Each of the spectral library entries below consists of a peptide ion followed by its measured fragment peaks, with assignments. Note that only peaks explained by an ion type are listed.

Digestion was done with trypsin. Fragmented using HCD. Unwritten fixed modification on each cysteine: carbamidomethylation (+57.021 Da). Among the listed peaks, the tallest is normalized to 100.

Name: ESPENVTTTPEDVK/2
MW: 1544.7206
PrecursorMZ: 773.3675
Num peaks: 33
147.112 8 y1+
189.086 5 a2+
199.071 2 b2-H2O+
199.107 18 internal TP
227.102 38 internal PE
246.181 18 y2+
296.123 8 b3-H2O+
314.133 3 b3+
341.145 52 internal PEN
361.208 8 y3+
425.168 7 b4-H2O+
428.178 2 internal SPEN
440.213 17 internal PENV
441.198 11 internal PEDV
443.178 7 b4+
490.251 2 y4+
539.212 7 b5-H2O+
540.199 7 b5-NH3+
541.263 3 internal PENVT
569.294 3 y5-H2O+
587.302 67 y5+
638.277 20 b6-H2O+
656.821 9 y12-NH3++
665.329 30 y12++
688.351 21 y6+
789.397 29 y7+
890.444 100 y8+
989.514 21 y9+
1086.525 2 y10-NH3+
1103.554 31 y10+
1215.579 3 y11-NH3+
1232.600 11 y11+
1329.643 6 y12+
Conf.: very high

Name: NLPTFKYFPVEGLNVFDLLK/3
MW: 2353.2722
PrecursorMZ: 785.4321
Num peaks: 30
147.113 17 y1+
169.133 11 internal PV-CO
171.113 10 internal GL
181.097 5 internal PT-H2O
197.128 10 internal PV
199.107 9 internal PT
200.139 100 a2+
201.123 5 internal VE-CO
228.134 26 b2+
229.118 6 internal VE
260.196 4 y2+
276.171 11 internal FK
300.157 4 internal EGL
328.166 6 internal PTF-H2O
346.177 6 internal PTF
373.282 10 y3+
474.273 20 internal PTFK
488.309 13 y4+
635.373 17 y5+
637.336 13 internal PTFKY
734.444 10 y6+
831.463 5 y7-NH3+
848.492 26 y7+
1018.582 24 y9+
1064.069 9 y18++
1147.627 28 y10+
1343.753 37 y12+
1490.814 12 y13+
1491.824 15 y13+ isotope
1653.873 9 y14+
Conf.: very high

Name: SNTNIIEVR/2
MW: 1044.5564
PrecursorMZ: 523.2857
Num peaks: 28
158.092 4 y1-NH3+
174.087 6 a2+
175.119 27 y1+
185.056 16 b2-NH3+
198.087 8 internal NT-H2O
202.082 47 b2+
216.097 16 internal NT
228.134 2 internal NI
257.160 8 y2-NH3+
274.187 62 y2+
285.119 8 b3-H2O+
303.129 10 b3+
385.220 4 y3-H2O+
399.163 7 b4-H2O+
400.146 13 b4-NH3+
403.229 49 y3+
413.743 2 y7-H2O++
417.174 2 b4+
471.261 3 y8-NH3++
513.233 3 b5-NH3+
514.770 2 p-NH3++
516.314 100 y4+
530.258 7 b5+
629.397 48 y5+
726.418 8 y6-NH3+
743.442 51 y6+
827.465 2 y7-NH3+
844.487 59 y7+
Conf.: very high

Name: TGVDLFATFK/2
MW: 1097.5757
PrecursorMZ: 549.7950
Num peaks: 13
147.113 56 y1+
159.076 68 b2+
258.145 52 b3+
294.181 34 y2+
373.170 13 b4+
376.186 8 internal DLF
395.231 33 y3+
466.267 34 y4+
613.338 17 y5+
708.405 9 y6-H2O+
726.417 40 y6+
841.444 100 y7+
997.544 14 y9+
Conf.: very high